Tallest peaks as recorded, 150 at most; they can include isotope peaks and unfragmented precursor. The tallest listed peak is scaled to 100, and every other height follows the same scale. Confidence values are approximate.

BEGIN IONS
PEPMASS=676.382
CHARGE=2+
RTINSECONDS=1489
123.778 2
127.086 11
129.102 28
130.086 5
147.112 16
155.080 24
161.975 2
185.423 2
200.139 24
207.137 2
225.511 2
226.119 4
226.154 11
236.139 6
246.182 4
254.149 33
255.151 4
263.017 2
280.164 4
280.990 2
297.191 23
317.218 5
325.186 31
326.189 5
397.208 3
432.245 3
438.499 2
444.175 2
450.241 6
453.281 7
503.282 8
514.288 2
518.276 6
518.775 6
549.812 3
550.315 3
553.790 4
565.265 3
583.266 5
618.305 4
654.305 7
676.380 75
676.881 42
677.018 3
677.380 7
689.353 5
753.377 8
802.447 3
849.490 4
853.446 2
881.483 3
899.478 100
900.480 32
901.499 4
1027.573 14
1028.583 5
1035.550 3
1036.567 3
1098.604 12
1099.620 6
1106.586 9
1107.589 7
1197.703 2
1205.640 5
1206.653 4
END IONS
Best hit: GPVAKPLADADAVK 99%
Molecular formula: C60H102N16O19
Monoisotopic mass: 1350.7507 Da
Explained intensity: 90%
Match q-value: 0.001
Protein: Protein disulfide-isomerase 2 (pdi-2, Q17770)
Species: Caenorhabditis elegans
Observed mass: 1350.749 Da
Cleavage: one end was not made by the enzyme
Order not shown by the fragments: G1-P2, P6-L7
Interpreted peaks: a2 127.09; y1-H2O 129.10; y1-NH3 130.09; y1 147.11; b2 155.08; int AK 200.14; a3 226.15; b3-H2O 236.14; y2 246.18; b3 254.15; b3+i 255.15; a4 297.19; y3 317.22; b4 325.19; b4+i 326.19; int PLAD 397.21; y4 432.25; y9²⁺ 450.24; b5 453.28; y5 503.28; y10²⁺ 514.29; b11²⁺ 518.28; b11²⁺+i 518.78; y11²⁺ 549.81; y11²⁺+i 550.32; b12²⁺ 553.79; y6 618.31; parent²⁺ 676.38; parent²⁺+i 676.88; parent²⁺+2i 677.38; y7 689.35; b9 849.49; y9-H2O 881.48; y9 899.48; y9+i 900.48; y10 1027.57; y10+i 1028.58; b11 1035.55; y11 1098.60; b12 1106.59; b12+i 1107.59; y12 1197.70; b13 1205.64; b13+i 1206.65

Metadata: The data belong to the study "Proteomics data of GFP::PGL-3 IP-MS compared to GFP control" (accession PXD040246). The sample is from Caenorhabditis elegans. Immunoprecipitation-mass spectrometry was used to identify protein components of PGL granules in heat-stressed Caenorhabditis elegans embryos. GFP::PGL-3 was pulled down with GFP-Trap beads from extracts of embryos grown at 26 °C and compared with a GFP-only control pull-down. The sample: material: embryos; treatment: heat stress (26 °C); extract: GFP-Trap immunoprecipitation. The peptides result from digestion with trypsin. Data were collected with HCD fragmentation on Orbitrap Exploris 480.